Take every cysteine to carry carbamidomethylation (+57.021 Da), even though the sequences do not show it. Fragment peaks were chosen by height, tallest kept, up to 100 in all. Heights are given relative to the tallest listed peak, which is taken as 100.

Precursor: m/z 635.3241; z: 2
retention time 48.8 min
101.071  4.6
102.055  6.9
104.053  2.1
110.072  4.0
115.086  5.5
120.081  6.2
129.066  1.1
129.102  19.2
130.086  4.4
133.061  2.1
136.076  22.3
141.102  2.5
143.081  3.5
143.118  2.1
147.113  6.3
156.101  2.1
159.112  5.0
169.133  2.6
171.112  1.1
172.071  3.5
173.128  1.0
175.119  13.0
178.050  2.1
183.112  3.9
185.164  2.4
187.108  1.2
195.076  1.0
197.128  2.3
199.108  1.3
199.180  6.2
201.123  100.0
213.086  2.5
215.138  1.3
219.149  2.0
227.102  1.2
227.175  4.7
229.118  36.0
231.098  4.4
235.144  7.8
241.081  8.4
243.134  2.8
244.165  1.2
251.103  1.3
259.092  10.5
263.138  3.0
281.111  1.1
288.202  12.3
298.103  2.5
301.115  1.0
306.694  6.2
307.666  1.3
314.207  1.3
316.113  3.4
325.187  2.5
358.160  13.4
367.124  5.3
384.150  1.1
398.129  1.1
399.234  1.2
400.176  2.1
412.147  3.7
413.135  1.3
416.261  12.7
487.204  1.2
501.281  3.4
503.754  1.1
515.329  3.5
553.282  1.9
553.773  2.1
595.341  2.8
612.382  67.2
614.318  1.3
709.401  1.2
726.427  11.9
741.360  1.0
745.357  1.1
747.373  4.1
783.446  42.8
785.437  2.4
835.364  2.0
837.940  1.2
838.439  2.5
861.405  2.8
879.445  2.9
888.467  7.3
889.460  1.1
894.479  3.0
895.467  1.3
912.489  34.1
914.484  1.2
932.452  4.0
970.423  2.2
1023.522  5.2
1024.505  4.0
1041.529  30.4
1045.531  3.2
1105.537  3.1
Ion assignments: 175.119 y1 +R, 288.202 y2 +L, 416.261 y3 +Q, 515.329 y4 +V, 612.382 y5 +P, 306.694 y5 2+, 726.427 y6 +N, 783.446 y7 +G, 912.489 y8 +E, 1041.529 y9 +E, 229.118 b2 +DI, 358.160 b3 +E, 487.204 b4 +E, 399.234 y3-NH3, 709.401 y6-NH3, 894.479 y8-H2O, 895.467 y8-NH3, 1023.522 y9-H2O, 1024.505 y9-NH3, 201.123 a2, 169.133 int PV-CO, 172.071 int GN, 197.128 int PV, 215.138 int IE-CO, 231.098 int EE-CO, 241.081 int EE-H2O, 243.134 int IE, 259.092 int EE, 298.103 int EEG-H2O, 301.115 int EGN, 316.113 int EEG, 325.187 int PVQ, 101.071 Q immonium, 102.055 E immonium
Proposed sequence: DIEEGNPVQLR
Estimated confidence: 99%
Molecular formula: C53H88N16O20
Monoisotopic mass: 1268.6361 Da
Mass error: -1.9 ppm
Share of listed intensity explained: 69%
Bonds covered: 9 of 10
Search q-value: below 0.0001
Protein match: Thioredoxin-like protein 1 (100114636, A0A7M7LK12)

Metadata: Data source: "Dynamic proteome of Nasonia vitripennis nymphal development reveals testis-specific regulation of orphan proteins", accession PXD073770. The biological material was derived from Nasonia vitripennis. Proteins were digested with trypsin. Mass spectrometer: Q Exactive HF.